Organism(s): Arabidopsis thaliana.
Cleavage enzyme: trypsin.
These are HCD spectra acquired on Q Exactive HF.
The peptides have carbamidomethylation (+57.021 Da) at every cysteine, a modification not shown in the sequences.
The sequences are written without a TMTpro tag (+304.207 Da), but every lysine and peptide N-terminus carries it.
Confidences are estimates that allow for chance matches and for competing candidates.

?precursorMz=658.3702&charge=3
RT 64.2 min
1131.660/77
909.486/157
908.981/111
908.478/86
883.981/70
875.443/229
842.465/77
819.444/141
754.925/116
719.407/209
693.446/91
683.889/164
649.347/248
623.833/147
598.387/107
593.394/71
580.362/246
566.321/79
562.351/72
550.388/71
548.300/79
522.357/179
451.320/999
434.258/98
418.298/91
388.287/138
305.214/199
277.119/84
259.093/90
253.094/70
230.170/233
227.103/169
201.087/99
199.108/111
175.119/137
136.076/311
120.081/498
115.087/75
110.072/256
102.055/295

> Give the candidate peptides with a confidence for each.
ERLEAIDDEFK, fairly confident

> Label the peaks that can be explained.
y1: 451.320
imm F: 120.081
imm E: 102.055
whole tag: 305.214
b8++: 623.833
y2: 598.387
b1: 434.258
b7++: 566.321
y4: 842.465